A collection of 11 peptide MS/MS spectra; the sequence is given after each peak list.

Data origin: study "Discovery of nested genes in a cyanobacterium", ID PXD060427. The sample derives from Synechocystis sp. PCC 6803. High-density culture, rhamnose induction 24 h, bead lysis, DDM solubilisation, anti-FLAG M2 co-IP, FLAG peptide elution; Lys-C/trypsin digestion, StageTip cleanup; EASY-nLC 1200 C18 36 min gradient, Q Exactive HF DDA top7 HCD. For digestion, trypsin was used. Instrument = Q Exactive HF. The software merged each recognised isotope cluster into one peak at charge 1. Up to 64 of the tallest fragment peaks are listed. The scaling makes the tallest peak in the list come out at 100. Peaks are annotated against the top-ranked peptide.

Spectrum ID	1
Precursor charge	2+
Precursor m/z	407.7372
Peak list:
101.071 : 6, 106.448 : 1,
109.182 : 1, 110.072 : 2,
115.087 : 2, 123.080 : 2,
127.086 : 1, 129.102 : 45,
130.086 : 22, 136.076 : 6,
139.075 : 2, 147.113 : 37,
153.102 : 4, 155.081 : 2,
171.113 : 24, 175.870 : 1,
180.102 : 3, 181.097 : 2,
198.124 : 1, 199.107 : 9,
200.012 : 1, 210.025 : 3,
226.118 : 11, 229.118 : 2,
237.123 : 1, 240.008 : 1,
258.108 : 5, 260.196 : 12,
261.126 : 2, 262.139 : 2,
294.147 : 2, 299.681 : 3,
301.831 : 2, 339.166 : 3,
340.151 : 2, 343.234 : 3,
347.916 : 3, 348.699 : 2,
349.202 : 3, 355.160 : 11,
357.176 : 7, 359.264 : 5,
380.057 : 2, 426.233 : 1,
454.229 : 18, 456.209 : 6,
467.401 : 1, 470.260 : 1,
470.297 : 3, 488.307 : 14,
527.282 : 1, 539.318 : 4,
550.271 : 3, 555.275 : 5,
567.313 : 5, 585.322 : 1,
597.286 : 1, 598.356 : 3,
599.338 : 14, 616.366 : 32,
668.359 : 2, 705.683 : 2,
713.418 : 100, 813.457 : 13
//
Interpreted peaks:
- 147.113: y1 +K
- 260.196: y2 +L
- 359.264: y3 +V
- 488.307: y4 +E
- 616.366: y5 +Q
- 713.418: y6 +P
- 199.107: b2 +TP
- 456.209: b4 +QE
- 555.275: b5 +V
- 668.359: b6 +L
- 129.102: y1-H2O
- 130.086: y1-NH3
- 470.297: y4-H2O
- 598.356: y5-H2O
- 599.338: y5-NH3
- 299.681: y5-H2O++
- 348.699: y6-NH3++
- 181.097: b2-H2O
- 171.113: a2
- 527.282: a5
- 198.124: PQ-CO internal
- 226.118: PQ internal
- 229.118: EV internal
- 258.108: QE internal
- 339.166: QEV-H2O internal
- 355.160: PQE internal
- 357.176: QEV internal
- 454.229: PQEV internal
- 470.260: QEVL internal
- 567.313: PQEVL internal
- 101.071: immonium Q
Proposed peptide: TPQEVLK, confident, 99%
Calculated mass: 813.4596 Da
Matched intensity: 83%
Taxon: Synechocystis sp.

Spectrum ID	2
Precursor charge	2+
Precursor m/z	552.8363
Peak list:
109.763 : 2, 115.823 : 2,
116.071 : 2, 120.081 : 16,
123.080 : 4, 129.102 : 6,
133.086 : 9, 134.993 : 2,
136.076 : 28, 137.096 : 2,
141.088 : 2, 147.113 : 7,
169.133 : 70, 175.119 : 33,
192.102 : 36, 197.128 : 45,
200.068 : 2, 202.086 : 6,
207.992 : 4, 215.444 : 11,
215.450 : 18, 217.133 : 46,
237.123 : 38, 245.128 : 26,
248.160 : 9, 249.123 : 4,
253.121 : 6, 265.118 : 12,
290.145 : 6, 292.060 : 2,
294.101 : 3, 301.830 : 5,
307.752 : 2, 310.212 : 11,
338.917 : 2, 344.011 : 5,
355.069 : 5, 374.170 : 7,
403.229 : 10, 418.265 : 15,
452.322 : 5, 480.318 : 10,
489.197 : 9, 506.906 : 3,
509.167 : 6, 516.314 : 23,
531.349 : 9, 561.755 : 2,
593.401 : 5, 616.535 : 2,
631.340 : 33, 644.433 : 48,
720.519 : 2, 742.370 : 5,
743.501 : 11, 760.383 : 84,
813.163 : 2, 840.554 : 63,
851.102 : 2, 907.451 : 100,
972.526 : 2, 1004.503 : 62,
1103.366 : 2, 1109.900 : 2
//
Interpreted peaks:
- 147.113: y1 +K
- 248.160: y2 +T
- 418.265: y4 +GI
- 531.349: y5 +L
- 644.433: y6 +L
- 743.501: y7 +V
- 840.554: y8 +P
- 265.118: b2 +YT
- 129.102: y1-H2O
- 237.123: a2
- 310.212: PVL internal
- 480.318: PVLLG internal
- 593.401: PVLLGI internal
- 136.076: immonium Y
Proposed peptide: YTPVLLGITK, confident, 99%
Calculated mass: 1103.6590 Da
Matched intensity: 27%
Taxon: Synechocystis sp.

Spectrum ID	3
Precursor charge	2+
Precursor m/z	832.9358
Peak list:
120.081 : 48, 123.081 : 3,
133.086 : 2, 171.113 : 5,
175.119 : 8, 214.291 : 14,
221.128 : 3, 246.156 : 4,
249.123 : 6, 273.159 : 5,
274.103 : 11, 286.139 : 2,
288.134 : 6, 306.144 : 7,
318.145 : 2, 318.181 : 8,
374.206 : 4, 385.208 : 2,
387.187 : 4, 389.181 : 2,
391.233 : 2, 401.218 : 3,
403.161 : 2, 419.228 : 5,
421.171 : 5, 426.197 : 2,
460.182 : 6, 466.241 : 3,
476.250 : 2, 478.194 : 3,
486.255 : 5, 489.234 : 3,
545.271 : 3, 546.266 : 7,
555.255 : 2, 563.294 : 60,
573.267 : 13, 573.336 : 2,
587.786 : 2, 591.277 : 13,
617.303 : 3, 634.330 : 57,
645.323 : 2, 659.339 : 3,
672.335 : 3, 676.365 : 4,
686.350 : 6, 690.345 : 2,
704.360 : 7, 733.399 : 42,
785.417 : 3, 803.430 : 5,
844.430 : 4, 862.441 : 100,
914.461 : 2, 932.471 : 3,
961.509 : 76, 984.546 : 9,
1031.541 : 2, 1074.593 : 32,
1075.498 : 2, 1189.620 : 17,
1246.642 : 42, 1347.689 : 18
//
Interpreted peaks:
- 175.119: y1 +R
- 246.156: y2 +A
- 466.241: y4 +GY
- 563.294: y5 +P
- 634.330: y6 +A
- 733.399: y7 +V
- 862.441: y8 +E
- 961.509: y9 +V
- 1074.593: y10 +L
- 1189.620: y11 +D
- 1246.642: y12 +G
- 1347.689: y13 +T
- 171.113: b2 +LG
- 318.181: b3 +F
- 419.228: b4 +T
- 476.250: b5 +G
- 591.277: b6 +D
- 704.360: b7 +L
- 803.430: b8 +V
- 932.471: b9 +E
- 1031.541: b10 +V
- 546.266: y5-NH3
- 617.303: y6-NH3
- 844.430: y8-H2O
- 401.218: b4-H2O
- 573.267: b6-H2O
- 686.350: b7-H2O
- 785.417: b8-H2O
- 914.461: b9-H2O
- 391.233: a4
- 676.365: a7
- 221.128: FT-CO internal
- 249.123: FT internal
- 274.103: TGD internal
- 286.139: GDL internal
- 288.134: GFT-H2O internal
- 306.144: GFT internal
- 318.145: PGY internal
- 385.208: GDLV internal
- 387.187: TGDL internal
- 389.181: APGY internal
- 421.171: FTGD internal
- 120.081: immonium F
Proposed peptide: LGFTGDLVEVAPGYAR, confident, 99%
Calculated mass: 1663.8570 Da
Matched intensity: 89%
Taxon: Synechocystis sp.

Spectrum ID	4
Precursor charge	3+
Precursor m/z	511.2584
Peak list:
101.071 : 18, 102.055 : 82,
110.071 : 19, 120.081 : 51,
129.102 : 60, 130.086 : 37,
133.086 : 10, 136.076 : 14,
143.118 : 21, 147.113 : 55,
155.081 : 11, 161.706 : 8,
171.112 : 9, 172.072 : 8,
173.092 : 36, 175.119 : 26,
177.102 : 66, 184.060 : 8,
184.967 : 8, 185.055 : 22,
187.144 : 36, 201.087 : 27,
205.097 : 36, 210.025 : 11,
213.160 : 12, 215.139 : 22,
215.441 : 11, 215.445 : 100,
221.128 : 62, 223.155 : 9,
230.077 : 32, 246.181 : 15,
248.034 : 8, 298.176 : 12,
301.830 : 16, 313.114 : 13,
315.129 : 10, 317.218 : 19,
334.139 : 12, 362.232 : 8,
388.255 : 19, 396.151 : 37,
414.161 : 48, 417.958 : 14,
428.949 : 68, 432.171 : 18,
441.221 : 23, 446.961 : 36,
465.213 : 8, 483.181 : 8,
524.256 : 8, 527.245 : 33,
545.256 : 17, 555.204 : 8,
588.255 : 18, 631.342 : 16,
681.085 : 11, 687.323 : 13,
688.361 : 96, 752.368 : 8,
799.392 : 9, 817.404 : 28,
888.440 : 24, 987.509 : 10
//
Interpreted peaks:
- 147.113: y1 +K
- 246.181: y2 +V
- 317.218: y3 +A
- 388.255: y4 +A
- 631.342: y6 +NE
- 688.361: y7 +G
- 817.404: y8 +E
- 888.440: y9 +A
- 987.509: y10 +V
- 230.077: b2 +DN
- 432.171: b4 +TT
- 545.256: b5 +I
- 129.102: y1-H2O
- 130.086: y1-NH3
- 799.392: y8-H2O
- 313.114: b3-H2O
- 414.161: b4-H2O
- 527.245: b5-H2O
- 315.129: NEA internal
- 102.055: immonium E
Proposed peptide: DNTTIVAEGNEAAVK, confident, 99%
Calculated mass: 1530.7526 Da
Matched intensity: 40%
Taxon: Synechocystis sp.

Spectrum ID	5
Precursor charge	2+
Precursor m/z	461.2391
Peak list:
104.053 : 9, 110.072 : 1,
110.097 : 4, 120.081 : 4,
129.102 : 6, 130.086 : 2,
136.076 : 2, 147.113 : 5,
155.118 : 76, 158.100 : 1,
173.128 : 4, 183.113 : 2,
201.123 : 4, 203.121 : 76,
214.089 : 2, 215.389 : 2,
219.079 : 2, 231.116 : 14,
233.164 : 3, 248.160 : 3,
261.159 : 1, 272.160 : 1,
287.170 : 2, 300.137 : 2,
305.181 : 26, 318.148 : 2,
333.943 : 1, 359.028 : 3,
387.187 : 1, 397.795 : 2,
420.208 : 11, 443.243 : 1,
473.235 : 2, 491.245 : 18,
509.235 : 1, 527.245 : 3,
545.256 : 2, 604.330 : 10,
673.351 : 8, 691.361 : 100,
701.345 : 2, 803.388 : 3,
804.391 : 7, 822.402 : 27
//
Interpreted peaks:
- 147.113: y1 +K
- 248.160: y2 +T
- 305.181: y3 +G
- 420.208: y4 +D
- 491.245: y5 +A
- 604.330: y6 +L
- 691.361: y7 +S
- 822.402: y8 +M
- 231.116: b2 +VM
- 318.148: b3 +S
- 129.102: y1-H2O
- 130.086: y1-NH3
- 287.170: y3-H2O
- 473.235: y5-H2O
- 673.351: y7-H2O
- 804.391: y8-H2O
- 300.137: b3-H2O
- 203.121: a2
- 173.128: SL-CO internal
- 183.113: SL-H2O internal
- 201.123: SL internal
- 219.079: MS internal
- 272.160: SLA internal
- 387.187: SLAD internal
- 104.053: immonium M
Proposed peptide: VMSLADGTK, confident, 99%
Calculated mass: 920.4637 Da
Matched intensity: 75%
Taxon: Synechocystis sp.

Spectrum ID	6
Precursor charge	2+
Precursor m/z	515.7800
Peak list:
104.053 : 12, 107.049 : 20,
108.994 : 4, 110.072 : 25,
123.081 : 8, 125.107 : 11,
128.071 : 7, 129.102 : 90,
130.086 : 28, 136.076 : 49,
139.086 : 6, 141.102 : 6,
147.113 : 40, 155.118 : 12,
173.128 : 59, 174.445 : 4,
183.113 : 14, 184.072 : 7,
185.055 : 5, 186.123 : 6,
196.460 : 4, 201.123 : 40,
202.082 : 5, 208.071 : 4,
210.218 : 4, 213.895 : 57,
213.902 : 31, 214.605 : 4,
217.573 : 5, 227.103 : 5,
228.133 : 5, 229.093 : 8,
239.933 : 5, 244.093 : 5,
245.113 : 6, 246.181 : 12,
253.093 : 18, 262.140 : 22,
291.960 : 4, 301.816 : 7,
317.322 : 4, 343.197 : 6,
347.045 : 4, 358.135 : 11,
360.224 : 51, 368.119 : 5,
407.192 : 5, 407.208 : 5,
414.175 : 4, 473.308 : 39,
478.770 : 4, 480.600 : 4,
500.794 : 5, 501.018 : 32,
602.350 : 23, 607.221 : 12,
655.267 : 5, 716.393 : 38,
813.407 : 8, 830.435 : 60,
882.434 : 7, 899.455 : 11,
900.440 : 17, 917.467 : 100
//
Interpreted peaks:
- 147.113: y1 +K
- 246.181: y2 +V
- 360.224: y3 +N
- 473.308: y4 +I
- 602.350: y5 +E
- 716.393: y6 +N
- 830.435: y7 +N
- 917.467: y8 +S
- 201.123: b2 +LS
- 129.102: y1-H2O
- 130.086: y1-NH3
- 343.197: y3-NH3
- 813.407: y7-NH3
- 407.208: y7-NH3++
- 899.455: y8-H2O
- 900.440: y8-NH3
- 183.113: b2-H2O
- 173.128: a2
- 184.072: SN-H2O internal
- 202.082: SN internal
- 228.133: IN internal
- 229.093: NN internal
- 244.093: NE internal
- 358.135: NNE internal
Proposed peptide: LSNNEINVK, confident, 99%
Calculated mass: 1029.5455 Da
Matched intensity: 61%
Taxon: Synechocystis sp.

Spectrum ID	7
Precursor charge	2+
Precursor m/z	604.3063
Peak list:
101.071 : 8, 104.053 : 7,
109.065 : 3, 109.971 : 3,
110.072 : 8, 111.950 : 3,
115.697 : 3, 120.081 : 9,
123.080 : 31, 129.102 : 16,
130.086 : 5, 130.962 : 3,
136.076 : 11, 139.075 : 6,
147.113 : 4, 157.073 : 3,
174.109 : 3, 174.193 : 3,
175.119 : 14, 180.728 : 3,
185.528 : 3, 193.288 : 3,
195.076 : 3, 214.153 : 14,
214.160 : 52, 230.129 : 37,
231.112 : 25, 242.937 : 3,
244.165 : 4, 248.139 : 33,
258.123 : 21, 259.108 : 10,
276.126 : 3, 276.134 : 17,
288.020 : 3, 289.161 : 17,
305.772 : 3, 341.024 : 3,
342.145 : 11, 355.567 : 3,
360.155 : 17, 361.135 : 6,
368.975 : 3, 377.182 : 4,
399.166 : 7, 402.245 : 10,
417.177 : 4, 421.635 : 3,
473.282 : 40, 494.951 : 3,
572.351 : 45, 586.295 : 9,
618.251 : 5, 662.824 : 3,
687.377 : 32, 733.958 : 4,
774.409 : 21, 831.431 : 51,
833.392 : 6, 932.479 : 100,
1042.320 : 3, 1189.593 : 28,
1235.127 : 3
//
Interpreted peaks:
- 175.119: y1 +R
- 289.161: y2 +N
- 402.245: y3 +I
- 473.282: y4 +A
- 572.351: y5 +V
- 687.377: y6 +D
- 774.409: y7 +S
- 831.431: y8 +G
- 932.479: y9 +T
- 276.134: b2 +QF
- 377.182: b3 +T
- 258.123: b2-H2O
- 259.108: b2-NH3
- 360.155: b3-NH3
- 417.177: b4-NH3
- 618.251: b6-H2O
- 101.071: a1
- 248.139: a2
- 361.135: TGSD internal
- 120.081: immonium F
Proposed peptide: QFTGSDVAINR, confident, 99%
Calculated mass: 1206.5993 Da
Matched intensity: 57%
Taxon: Synechocystis sp.

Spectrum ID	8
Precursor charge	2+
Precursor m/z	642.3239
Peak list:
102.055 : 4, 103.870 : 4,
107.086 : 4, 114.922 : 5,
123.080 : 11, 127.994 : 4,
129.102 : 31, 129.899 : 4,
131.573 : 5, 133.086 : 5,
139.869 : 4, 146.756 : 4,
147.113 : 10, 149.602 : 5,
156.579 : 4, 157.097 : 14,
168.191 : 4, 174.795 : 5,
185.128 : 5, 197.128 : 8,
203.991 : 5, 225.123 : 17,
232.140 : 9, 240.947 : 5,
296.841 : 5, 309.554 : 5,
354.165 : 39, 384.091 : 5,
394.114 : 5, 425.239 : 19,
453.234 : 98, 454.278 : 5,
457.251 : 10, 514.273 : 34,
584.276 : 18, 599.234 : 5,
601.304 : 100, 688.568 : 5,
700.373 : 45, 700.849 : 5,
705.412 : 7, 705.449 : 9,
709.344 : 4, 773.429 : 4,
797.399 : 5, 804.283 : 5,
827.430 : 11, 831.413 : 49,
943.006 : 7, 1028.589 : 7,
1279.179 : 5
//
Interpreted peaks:
- 232.140: y2 +GR
- 457.251: y5 +PGA
- 514.273: y6 +G
- 601.304: y7 +S
- 700.373: y8 +V
- 831.413: y9 +M
- 225.123: b2 +(pyro)-QL
- 354.165: b3 +E
- 453.234: b4 +V
- 584.276: b5 +M
- 197.128: a2
- 425.239: a4
- 102.055: immonium E
Proposed peptide: (pyro)-QLEVMVSGPGAGR, confident, 99%
Calculated mass: 1282.6340 Da
Matched intensity: 65%
Taxon: Synechocystis sp.

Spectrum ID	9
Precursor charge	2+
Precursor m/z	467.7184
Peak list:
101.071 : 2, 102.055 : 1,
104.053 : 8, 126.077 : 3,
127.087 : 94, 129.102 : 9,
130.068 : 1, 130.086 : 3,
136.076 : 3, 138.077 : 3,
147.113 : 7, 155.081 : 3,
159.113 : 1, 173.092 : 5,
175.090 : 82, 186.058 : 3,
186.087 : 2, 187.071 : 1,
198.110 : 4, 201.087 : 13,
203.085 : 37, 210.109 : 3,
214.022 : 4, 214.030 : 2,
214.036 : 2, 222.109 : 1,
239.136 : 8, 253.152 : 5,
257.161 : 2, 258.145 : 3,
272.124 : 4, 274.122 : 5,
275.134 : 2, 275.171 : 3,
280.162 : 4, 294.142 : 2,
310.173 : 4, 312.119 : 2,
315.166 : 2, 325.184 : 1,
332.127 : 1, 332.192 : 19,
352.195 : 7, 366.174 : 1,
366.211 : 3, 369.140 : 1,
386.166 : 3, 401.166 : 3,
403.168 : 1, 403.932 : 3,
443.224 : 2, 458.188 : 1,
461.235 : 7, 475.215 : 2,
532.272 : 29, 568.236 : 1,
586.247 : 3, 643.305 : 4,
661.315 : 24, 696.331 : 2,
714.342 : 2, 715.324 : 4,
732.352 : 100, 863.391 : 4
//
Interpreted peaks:
- 147.113: y1 +K
- 275.171: y2 +Q
- 332.192: y3 +G
- 461.235: y4 +E
- 532.272: y5 +A
- 661.315: y6 +E
- 732.352: y7 +A
- 863.391: y8 +M
- 203.085: b2 +AM
- 274.122: b3 +A
- 403.168: b4 +E
- 129.102: y1-H2O
- 130.086: y1-NH3
- 257.161: y2-H2O
- 258.145: y2-NH3
- 315.166: y3-NH3
- 443.224: y4-H2O
- 643.305: y6-H2O
- 714.342: y7-H2O
- 715.324: y7-NH3
- 175.090: a2
- 173.092: AE-CO internal
- 186.087: GQ internal
- 187.071: EG internal
- 201.087: AE internal
- 272.124: AEA internal
- 332.127: MAE internal
- 386.166: AEGQ internal
- 401.166: AEAE internal
- 101.071: immonium Q
- 102.055: immonium E
- 104.053: immonium M
Proposed peptide: AMAEAEGQK, confident, 99%
Calculated mass: 933.4226 Da
Matched intensity: 69%
Taxon: Synechocystis sp.

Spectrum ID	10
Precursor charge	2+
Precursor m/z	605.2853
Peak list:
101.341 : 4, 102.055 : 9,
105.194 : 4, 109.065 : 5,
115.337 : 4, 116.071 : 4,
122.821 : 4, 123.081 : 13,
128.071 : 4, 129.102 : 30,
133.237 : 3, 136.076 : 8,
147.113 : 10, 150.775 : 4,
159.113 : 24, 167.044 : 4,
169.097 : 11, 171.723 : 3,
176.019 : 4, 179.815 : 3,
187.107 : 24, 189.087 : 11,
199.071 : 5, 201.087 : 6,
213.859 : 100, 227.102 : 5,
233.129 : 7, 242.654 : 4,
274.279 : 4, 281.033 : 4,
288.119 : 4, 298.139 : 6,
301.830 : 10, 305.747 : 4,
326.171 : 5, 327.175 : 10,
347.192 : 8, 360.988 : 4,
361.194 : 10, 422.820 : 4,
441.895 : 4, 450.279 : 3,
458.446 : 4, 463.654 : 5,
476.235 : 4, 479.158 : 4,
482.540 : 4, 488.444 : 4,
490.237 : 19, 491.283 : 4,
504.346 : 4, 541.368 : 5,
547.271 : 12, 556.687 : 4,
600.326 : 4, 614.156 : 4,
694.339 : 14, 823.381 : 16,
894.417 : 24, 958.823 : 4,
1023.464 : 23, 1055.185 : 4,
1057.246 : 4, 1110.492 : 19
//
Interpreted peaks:
- 147.113: y1 +K
- 347.192: y3 +AE
- 476.235: y4 +E
- 547.271: y5 +A
- 694.339: y6 +F
- 823.381: y7 +E
- 894.417: y8 +A
- 1023.464: y9 +E
- 1110.492: y10 +S
- 187.107: b2 +VS
- 129.102: y1-H2O
- 169.097: b2-H2O
- 298.139: b3-H2O
- 159.113: a2
- 288.119: SEA internal
- 102.055: immonium E
Proposed peptide: VSEAEFAEAEK, confident, 99%
Calculated mass: 1208.5561 Da
Matched intensity: 41%
Taxon: Synechocystis sp.

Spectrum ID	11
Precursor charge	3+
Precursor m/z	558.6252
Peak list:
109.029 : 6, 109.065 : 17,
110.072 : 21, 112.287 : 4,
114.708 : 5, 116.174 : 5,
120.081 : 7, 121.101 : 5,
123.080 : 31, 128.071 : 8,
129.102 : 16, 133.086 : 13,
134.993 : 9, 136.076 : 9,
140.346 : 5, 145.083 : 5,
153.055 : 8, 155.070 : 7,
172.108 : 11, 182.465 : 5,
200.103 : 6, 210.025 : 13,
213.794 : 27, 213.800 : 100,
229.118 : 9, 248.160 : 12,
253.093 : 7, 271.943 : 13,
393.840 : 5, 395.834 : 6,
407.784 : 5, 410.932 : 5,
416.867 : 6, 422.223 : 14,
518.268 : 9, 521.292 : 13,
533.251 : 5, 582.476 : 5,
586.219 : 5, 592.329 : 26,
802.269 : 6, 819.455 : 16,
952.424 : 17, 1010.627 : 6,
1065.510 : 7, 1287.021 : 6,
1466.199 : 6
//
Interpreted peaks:
- 248.160: y2 +TK
- 422.223: y4 +SS
- 521.292: y5 +V
- 592.329: y6 +A
- 819.455: y8 +NI
- 200.103: b2 +QA
- 129.102: y1-H2O
- 952.424: b9-NH3
- 1065.510: b10-NH3
- 172.108: a2
- 110.072: immonium H
- 136.076: immonium Y
Proposed peptide: QALGNHAYNIAVSSTK, fairly confident, 90%
Calculated mass: 1672.8533 Da
Matched intensity: 30%
Taxon: Synechocystis sp.